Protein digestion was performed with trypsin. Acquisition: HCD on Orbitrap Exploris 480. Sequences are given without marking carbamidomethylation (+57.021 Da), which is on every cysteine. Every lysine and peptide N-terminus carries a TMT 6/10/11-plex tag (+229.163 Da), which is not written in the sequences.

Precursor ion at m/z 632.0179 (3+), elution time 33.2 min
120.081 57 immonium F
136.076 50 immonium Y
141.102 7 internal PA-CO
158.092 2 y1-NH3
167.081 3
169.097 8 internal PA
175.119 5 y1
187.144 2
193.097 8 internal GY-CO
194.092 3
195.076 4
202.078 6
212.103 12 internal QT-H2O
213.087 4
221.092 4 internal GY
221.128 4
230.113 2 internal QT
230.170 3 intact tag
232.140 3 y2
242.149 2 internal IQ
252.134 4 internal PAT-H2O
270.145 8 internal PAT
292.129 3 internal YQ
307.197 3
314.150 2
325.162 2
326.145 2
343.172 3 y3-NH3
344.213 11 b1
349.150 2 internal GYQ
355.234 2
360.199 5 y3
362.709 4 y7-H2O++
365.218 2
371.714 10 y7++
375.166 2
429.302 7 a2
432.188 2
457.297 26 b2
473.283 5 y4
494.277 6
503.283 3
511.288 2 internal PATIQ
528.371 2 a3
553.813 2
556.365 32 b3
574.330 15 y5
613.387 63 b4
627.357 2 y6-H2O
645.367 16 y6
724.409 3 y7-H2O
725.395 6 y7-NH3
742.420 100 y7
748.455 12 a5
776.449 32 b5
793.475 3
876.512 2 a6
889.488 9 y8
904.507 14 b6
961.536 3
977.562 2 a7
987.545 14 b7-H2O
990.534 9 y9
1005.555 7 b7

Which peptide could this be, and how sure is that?
NIVGYQTFPATIQGR
Reliability: 99%